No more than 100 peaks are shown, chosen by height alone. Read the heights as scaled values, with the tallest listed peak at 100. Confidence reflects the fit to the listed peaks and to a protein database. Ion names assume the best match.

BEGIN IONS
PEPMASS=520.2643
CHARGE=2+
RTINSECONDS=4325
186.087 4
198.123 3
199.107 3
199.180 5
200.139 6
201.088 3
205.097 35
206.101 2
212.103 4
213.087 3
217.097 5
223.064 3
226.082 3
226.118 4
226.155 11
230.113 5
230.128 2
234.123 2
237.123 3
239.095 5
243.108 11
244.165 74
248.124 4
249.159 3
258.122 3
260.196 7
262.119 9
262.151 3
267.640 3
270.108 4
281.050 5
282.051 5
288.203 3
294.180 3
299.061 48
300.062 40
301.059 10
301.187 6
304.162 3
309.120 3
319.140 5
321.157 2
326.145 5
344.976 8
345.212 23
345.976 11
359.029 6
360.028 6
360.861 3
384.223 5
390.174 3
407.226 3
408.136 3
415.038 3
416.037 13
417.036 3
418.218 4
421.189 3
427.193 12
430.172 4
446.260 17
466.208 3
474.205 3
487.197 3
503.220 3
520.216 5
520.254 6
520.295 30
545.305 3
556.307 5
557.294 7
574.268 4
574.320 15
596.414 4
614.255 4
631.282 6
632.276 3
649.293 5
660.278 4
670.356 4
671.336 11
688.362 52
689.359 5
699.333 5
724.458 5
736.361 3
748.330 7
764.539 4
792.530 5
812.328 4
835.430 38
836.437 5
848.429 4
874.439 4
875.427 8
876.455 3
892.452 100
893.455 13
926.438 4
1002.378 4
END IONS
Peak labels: 244.17 -> y2 +PK, 345.21 -> y3 +T, 446.26 -> y4 +T, 574.32 -> y5 +Q, 688.36 -> y6 +N, 835.43 -> y7 +F, 418.22 -> y7^2, 892.45 -> y8 +G, 205.10 -> b2 +FG, 466.21 -> b4 +FN, 226.16 -> y2-H2O, 556.31 -> y5-H2O, 557.29 -> y5-NH3, 670.36 -> y6-H2O, 671.34 -> y6-NH3, 874.44 -> y8-H2O, 875.43 -> y8-NH3, 199.11 -> internal TP, 212.10 -> internal QT-H2O, 230.11 -> internal QT, 234.12 -> internal FN-CO, 243.11 -> internal NQ, 262.12 -> internal FN, 319.14 -> internal GFN, 390.17 -> internal FNQ, 206.10 -> b2 iso1, 689.36 -> y6 iso1, 836.44 -> y7 iso1, 893.46 -> y8 iso1
Peptide: FGFNQTTPK
ID confidence: almost certain
Molecular formula: C48H70N12O14
Monoisotopic mass: 1038.5134 Da
Intensity explained: 53%
Precursor neutral mass: 1038.514 Da

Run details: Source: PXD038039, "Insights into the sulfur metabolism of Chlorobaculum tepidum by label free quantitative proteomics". The sample originates from Chlorobaculum tepidum TLS. The sample: material: whole cell lysate; time: 40 hours post incubation. Proteins were subjected to digestion with trypsin. Which fragmentation method? HCD.